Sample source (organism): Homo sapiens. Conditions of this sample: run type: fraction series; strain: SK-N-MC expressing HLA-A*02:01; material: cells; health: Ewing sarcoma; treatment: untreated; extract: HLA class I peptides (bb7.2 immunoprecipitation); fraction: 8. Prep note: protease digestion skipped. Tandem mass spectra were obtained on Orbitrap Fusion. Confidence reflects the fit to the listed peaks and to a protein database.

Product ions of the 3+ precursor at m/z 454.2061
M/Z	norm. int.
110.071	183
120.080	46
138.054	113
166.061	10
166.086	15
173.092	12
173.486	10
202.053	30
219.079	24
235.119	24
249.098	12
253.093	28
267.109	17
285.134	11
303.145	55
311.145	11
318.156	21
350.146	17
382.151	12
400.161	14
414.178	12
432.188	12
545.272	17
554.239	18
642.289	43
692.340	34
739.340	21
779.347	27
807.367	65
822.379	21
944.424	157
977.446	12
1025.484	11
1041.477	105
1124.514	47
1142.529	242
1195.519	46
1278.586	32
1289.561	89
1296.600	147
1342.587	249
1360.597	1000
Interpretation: AM[+15.9949]TPHDFIEHF [firm, 99%]
Chemical formula: C62H85N15O18S | Precursor mass error: +3.4 ppm | Matched intensity: 73% | Organism: Homo sapiens | Stretches of unproven order: none
Identified fragments: y_1 166.086, y_2 303.145, y_3 432.188, y_4 545.272, y_5 692.340, y_6 807.367, y_7 944.424, y_8 1041.477, y_9 1142.529, y_10 1289.561, b_2 219.079, b_5 554.239, b_10 1195.519, y_2-H2O 285.134, y_3-H2O 414.178, y_9-H2O 1124.514, precursor 1360.597, internal PHD 350.146, internal HDF 400.161, internal PHDFIE 739.340, H immonium 110.071, F immonium 120.080